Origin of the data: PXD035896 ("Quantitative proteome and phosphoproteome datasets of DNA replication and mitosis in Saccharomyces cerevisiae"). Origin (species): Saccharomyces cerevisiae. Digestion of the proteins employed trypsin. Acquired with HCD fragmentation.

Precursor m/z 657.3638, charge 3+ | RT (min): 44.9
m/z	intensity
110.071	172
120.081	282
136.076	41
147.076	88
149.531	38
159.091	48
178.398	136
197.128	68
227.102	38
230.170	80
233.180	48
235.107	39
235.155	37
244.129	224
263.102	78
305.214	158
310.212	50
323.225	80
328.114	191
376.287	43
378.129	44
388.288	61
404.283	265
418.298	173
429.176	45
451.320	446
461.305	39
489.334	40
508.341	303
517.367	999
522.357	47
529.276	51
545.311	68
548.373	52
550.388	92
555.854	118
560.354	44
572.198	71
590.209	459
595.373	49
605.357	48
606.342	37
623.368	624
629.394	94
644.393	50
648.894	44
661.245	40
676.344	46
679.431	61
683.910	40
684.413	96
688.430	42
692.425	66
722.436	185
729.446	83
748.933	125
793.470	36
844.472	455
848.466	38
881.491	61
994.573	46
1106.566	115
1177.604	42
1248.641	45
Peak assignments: Imm-F 120.081 | DF-CO internal 235.107 | DF internal 263.102 | cleaved tag 305.214 | PDD internal 328.114 | a_1 376.287 | DDF internal 378.129 | b_1 404.283 | y_1 451.320 | y_2 508.341 | b_2 517.367 | PDDFD internal 590.209 | y_3-H2O 605.357 | y_3-NH3 606.342 | y_3 623.368 | PDDFDA internal 661.245 | y_4 722.436 | b_4 729.446 | y_5 793.470 | b_5 844.472 | b_7 1106.566 | b_8 1177.604 | b_9 1248.641
Leading candidate: [TMTpro]-VIPDDFDAAVN[Deamidated]GK[TMTpro]
Probability: 99%
Modified residues: a TMTpro tag on the N-terminus, deamidation on N11 and a TMTpro tag on K13 | Chemical formula: C76[13C]14H142N16[15N]4O28 | Theoretical neutral mass: 1969.0654 Da | Mass error: +2.1 ppm | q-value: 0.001 | From protein: Eukaryotic translation initiation factor 2 subunit beta (SUI3, P09064) | Position in protein: 24-36 | Protein's organism: Saccharomyces cerevisiae | Observed mass: 1969.070 Da | Residues whose order the peaks leave open: P3-D4, F6-D7